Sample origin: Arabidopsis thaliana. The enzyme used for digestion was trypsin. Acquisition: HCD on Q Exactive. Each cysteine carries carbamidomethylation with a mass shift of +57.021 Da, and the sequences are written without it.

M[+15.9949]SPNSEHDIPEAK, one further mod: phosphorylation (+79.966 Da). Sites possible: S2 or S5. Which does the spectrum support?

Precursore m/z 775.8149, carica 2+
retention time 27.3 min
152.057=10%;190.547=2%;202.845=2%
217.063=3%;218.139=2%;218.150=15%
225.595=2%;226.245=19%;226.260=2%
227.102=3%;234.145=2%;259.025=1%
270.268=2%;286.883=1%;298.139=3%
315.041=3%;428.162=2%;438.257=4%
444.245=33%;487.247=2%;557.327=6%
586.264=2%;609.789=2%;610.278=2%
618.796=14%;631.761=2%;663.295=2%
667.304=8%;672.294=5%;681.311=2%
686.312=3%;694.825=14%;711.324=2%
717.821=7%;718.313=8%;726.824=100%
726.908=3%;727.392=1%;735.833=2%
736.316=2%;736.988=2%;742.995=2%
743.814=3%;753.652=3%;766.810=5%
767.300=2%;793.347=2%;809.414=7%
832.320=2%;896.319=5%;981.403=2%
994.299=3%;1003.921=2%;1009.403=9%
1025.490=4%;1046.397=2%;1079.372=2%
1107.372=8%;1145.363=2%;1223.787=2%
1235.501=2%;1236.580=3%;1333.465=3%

Answer: S2 (M[+15.9949]S[+79.9663]PNSEHDIPEAK). b2+ at 315.041, y11++ at 618.796 and y9+ at 1025.490 will fit S2 but will not fit S5.

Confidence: confident, 99%
Peaks accounted for:
precursor-H3PO4++	726.824
y4+	444.245
y2+	218.150
y11++	618.796
b9-H3PO4+	1009.403
b9+	1107.372
y7+	809.414
y5+	557.327
precursor-H2O++	766.810
b8-H3PO4+	896.319
y9+	1025.490
b2-H3PO4+	217.063
b8+	994.299
b11+	1333.465
b2+	315.041
y11+	1236.580
precursor-CH4SO++	743.814
internal PE	227.102
internal PEA	298.139
y11-H2O++	609.789
b4-H3PO4+	428.162
b11-H3PO4+	1235.501
precursor-NH3++	767.300
y11-NH3++	610.278